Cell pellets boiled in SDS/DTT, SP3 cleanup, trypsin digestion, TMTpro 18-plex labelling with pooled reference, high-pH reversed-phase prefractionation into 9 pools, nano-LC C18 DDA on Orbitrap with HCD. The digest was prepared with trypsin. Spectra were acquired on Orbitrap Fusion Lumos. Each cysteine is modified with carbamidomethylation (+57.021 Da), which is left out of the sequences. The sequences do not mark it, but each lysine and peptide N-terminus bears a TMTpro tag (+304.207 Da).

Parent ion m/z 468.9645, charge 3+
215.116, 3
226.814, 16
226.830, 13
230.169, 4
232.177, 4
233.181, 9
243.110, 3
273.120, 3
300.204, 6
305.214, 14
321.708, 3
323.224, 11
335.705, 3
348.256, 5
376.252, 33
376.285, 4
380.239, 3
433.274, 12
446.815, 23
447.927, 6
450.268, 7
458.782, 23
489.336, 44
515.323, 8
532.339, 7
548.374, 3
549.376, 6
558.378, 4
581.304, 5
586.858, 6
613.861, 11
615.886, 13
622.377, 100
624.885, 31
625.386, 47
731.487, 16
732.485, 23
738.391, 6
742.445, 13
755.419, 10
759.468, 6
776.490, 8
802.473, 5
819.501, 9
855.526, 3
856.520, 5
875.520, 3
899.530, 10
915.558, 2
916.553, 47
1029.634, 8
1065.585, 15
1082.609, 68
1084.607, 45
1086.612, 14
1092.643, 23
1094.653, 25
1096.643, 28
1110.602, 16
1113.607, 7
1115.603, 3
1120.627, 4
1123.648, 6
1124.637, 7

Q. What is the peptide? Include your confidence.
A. ALPPKDR (confidence 99%)

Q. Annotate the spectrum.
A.
mz,ion
916.553,y5
489.336,b2
376.252,b1
458.782,y5²⁺
305.214,whole tag
742.445,internal PPKD
615.886,b6²⁺
899.530,y5-NH3
819.501,y4
515.323,y6²⁺
1029.634,y6
450.268,y5-NH3²⁺
549.376,b5-H2O²⁺
802.473,y4-NH3
348.256,a1
558.378,b5²⁺
273.120,y2-NH3

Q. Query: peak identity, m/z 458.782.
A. m/z: 458.782 | Ion: y5²⁺ | Description: the last 5 residues (PPKDR), charge 2+

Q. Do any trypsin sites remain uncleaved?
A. It contains 1, located after K5.